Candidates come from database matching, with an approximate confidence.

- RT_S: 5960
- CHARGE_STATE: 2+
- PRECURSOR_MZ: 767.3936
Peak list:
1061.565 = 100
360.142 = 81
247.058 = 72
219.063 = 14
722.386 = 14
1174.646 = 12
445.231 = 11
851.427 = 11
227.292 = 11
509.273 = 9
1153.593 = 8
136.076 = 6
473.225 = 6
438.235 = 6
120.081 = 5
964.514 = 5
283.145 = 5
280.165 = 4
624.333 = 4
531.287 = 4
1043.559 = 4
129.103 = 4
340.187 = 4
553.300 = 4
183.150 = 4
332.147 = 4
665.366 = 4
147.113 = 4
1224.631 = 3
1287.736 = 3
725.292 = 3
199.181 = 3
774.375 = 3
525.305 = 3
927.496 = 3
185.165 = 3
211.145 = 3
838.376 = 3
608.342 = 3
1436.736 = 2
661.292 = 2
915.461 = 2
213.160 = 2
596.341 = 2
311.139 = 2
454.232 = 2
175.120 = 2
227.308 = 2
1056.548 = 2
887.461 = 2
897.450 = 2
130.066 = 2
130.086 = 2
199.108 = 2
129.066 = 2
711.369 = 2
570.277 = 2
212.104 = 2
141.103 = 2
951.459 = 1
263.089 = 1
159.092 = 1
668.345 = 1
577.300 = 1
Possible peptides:
1. PC(+45.99)IIPLEGGVASGFK, high
Modifications: methylthio (MMTS) blocking on C2
Chemical formula: C69H112N16O19S2
Calculated mass: 1532.7731 Da
Mass error: -0.3 ppm
Intensity explained: 80%
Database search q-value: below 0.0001
Neutral mass: 1532.773 Da
Order not fixed by the main ion series: S12-F14
Peaks accounted for: imm. F (120.08) | y1-H2O+ (129.10) | y1-NH3+ (130.09) | y1+ (147.11) | int. IP-CO (183.15) | int. IP (211.15) | a2+ (219.06) | b2+ (247.06) | int. C(+45.99)I (263.09) | a3+ (332.15) | int. PLE (340.19) | b3+ (360.14) | y4+ (438.24) | a4+ (445.23) | int. PLEGG (454.23) | b4+ (473.23) | y5+ (509.27) | y11++ (531.29) | int. PLEGGV (553.30) | b5+ (570.28) | y6+ (608.34) | y7+ (665.37) | y8+ (722.39) | y9+ (851.43) | y10+ (964.51) | y11-H2O+ (1043.56) | y11+ (1061.57) | y12+ (1174.65) | y13+ (1287.74) | y14+ (1436.74)

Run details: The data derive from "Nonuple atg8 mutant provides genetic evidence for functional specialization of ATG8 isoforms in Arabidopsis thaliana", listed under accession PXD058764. Sample origin: Arabidopsis thaliana. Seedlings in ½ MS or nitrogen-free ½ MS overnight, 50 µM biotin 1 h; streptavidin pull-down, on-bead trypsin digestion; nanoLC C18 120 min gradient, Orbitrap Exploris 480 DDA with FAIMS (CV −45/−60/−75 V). Experimental condition: strain: Col-0; material: seedlings, 7-day-old; extract: streptavidin pull-down of biotinylated proteins, on-bead trypsin digest. The peptides come from proteins digested with trypsin. Peptides were fragmented with HCD and the spectra were recorded on Orbitrap Exploris 480.